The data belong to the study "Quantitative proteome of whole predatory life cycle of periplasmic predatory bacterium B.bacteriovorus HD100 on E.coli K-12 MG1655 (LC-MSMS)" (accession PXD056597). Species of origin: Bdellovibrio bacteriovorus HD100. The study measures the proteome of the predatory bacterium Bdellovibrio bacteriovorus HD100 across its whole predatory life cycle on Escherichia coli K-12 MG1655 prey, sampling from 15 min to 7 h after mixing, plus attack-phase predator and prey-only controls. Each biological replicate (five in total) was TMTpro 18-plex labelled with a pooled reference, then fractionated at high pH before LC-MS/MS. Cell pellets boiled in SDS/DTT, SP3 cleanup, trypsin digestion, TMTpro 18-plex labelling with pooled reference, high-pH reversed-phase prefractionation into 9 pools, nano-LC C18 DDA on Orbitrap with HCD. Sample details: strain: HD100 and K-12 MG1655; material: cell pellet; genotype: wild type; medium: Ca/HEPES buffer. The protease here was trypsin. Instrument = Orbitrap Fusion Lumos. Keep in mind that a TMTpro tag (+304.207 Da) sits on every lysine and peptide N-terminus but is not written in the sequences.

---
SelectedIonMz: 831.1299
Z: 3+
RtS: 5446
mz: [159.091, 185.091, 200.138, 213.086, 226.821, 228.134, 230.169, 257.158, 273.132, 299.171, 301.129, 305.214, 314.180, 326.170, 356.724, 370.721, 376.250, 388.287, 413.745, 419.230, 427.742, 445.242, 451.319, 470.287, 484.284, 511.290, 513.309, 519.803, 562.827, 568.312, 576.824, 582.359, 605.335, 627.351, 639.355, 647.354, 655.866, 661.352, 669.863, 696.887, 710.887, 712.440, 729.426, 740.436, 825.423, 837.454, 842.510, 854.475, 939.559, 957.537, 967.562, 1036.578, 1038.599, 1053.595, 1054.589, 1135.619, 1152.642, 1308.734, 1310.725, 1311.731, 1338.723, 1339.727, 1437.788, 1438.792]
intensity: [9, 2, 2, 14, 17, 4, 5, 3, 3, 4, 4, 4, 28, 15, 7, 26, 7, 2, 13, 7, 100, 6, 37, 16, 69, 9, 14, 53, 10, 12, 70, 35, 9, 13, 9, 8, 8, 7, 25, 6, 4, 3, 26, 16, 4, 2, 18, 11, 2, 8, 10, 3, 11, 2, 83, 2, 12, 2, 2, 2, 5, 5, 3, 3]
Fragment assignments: y1 = 451.319, y2 = 582.359, y3 = 729.426, y4 = 842.510, y5 = 957.537, y6 = 1054.589, y8 = 1339.727, b1 = 376.250, b2 = 513.309, b2(2+) = 257.158, b3 = 627.351, b3(2+) = 314.180, b4 = 740.436, b4(2+) = 370.721, b5 = 854.475, b5(2+) = 427.742, b6 = 967.562, b6(2+) = 484.284, b7 = 1038.599, b7(2+) = 519.803, b8 = 1152.642, b8(2+) = 576.824, b9 = 1338.723, b9(2+) = 669.863, b10 = 1437.788, y6-H2O = 1036.578, b5-NH3 = 837.454, b5-NH3(2+) = 419.230, b7-NH3(2+) = 511.290, b8-NH3 = 1135.619, b8-NH3(2+) = 568.312, b9-NH3(2+) = 661.352, b10-NH3(2+) = 710.887, a4 = 712.440, a9 = 1310.725, internal-PD-CO = 185.091, internal-NL-CO = 200.138, internal-PD = 213.086, internal-NL = 228.134, internal-NW-CO = 273.132, internal-NLA = 299.171, internal-NW = 301.129, internal-PDL = 326.170, imm W = 159.091, intact tag = 305.214, a9 isotope = 1311.731, b10 isotope = 1438.792
Top candidate: AHNLNLANWVPDLFMK (near certain, 99%)
Modifications: only the fixed ones
Chemical formula: C103[13C]14H181N25[15N]4O28S
Calculated mass: 2490.3703 Da
Precursor mass error: -1.0 ppm
Cleavages seen: 15 of 15
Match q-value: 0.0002
Protein: Ribonucleoside-diphosphate reductase (nrdA, Q6MLM3)
Order taken from the database: none